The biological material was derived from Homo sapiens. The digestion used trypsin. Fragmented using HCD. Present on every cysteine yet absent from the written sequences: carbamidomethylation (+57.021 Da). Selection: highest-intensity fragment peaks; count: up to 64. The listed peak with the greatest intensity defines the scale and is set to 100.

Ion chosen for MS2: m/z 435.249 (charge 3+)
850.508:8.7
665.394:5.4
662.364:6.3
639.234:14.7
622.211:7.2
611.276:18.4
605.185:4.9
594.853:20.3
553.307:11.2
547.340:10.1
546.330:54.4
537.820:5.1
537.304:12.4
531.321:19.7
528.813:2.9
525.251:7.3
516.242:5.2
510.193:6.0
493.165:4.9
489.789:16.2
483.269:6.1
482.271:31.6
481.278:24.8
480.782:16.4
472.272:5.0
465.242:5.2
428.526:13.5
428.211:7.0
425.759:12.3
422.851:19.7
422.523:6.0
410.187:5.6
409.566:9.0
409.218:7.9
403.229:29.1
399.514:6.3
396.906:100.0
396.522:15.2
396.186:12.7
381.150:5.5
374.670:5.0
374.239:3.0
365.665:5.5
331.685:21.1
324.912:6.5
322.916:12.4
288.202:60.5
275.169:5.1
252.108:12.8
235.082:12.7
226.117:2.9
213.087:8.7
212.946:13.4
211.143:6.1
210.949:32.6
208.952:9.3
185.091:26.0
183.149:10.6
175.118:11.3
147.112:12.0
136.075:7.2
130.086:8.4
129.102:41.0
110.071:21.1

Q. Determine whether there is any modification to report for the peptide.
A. The answer is no.

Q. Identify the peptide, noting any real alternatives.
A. {"DPLQGKKYVQK": "confident"}

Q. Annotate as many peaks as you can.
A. 129.102: y1-18; 130.086: y1-17; 136.075: imm Y; 147.112: y1; 185.091: a2; 213.087: b2; 275.169: y2; 374.239: y3; 396.906: y10^3; 425.759: y7^2; 481.278: y8-17^2; 489.789: y8^2; 537.304: y4; 537.820: y9-17^2; 546.330: y9^2; 594.853: y10^2; 665.394: y5; 850.508: y7